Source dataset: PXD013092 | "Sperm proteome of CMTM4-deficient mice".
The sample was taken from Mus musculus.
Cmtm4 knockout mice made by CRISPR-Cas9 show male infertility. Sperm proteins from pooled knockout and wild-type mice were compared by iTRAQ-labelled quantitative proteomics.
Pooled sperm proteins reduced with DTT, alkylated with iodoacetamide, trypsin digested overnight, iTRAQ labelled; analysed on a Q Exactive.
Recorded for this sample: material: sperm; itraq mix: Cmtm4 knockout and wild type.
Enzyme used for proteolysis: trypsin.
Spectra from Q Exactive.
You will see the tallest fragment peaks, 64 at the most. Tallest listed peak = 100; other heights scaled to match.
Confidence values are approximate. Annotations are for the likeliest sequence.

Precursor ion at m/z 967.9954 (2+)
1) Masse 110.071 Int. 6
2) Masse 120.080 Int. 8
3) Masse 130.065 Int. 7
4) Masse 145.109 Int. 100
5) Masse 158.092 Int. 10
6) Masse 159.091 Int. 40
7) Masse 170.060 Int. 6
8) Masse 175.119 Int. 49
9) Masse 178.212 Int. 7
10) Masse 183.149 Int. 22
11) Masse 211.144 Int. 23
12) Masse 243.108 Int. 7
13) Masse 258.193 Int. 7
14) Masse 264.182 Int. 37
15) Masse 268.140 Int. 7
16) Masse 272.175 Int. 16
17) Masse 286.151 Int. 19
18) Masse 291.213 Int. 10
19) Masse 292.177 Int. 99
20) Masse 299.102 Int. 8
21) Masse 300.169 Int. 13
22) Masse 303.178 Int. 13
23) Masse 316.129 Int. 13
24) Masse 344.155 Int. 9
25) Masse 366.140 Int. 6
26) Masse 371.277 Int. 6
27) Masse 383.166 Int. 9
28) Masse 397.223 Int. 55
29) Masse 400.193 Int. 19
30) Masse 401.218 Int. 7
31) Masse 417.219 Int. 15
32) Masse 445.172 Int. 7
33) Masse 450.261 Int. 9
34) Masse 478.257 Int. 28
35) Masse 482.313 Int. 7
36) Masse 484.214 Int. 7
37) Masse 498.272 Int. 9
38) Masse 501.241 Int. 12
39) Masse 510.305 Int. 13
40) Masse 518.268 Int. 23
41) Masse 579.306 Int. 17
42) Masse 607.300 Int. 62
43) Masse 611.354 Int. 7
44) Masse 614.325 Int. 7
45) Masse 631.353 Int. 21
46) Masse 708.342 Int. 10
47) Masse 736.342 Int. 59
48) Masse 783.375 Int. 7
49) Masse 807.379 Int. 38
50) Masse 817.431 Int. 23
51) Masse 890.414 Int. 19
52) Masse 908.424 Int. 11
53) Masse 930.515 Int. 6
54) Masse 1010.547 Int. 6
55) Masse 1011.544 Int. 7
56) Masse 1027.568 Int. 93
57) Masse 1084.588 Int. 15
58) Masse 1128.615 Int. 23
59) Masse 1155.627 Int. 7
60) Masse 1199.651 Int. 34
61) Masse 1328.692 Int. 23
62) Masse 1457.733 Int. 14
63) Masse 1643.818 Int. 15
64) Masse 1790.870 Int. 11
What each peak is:
| m/z | ion |
|---|---|
| 120.080 | imm. F |
| 145.109 | whole tag |
| 158.092 | y1-NH3 |
| 159.091 | imm. W |
| 175.119 | y1 |
| 183.149 | internal PI-CO |
| 211.144 | internal PI |
| 243.108 | internal NQ |
| 264.182 | a1 |
| 272.175 | internal IW-CO |
| 286.151 | y2-NH3 |
| 292.177 | b1 |
| 300.169 | internal IW |
| 303.178 | y2 |
| 316.129 | internal WE |
| 344.155 | internal TNQ |
| 397.223 | internal PIW |
| 400.193 | y3-NH3 |
| 401.218 | internal WIT |
| 417.219 | y3 |
| 445.172 | internal WEE |
| 450.261 | a2 |
| 478.257 | b2 |
| 498.272 | internal TPIW |
| 501.241 | y4-NH3 |
| 510.305 | internal PIWI |
| 518.268 | y4 |
| 579.306 | a3 |
| 607.300 | b3 |
| 611.354 | internal PIWIT |
| 614.325 | y5-NH3 |
| 631.353 | y5 |
| 708.342 | a4 |
| 736.342 | b4 |
| 807.379 | b5 |
| 817.431 | y6 |
| 890.414 | b6-H2O |
| 908.424 | b6 |
| 930.515 | y7 |
| 1010.547 | y8-NH3 |
| 1011.544 | y8-NH3 13C |
| 1027.568 | y8 |
| 1128.615 | y9 |
| 1199.651 | y10 |
| 1328.692 | y11 |
| 1457.733 | y12 |
| 1643.818 | y13 |
Match: (+144.10)-FWEEATPIWITNQR (99%)
Molecular formula: C88[13C]3H131N22[15N]O24
Calculated mass: 1933.9808 Da
Precursor error: -2.4 ppm
Cleavages seen: 13 of 13
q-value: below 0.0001
Order not fixed by the main ion series: none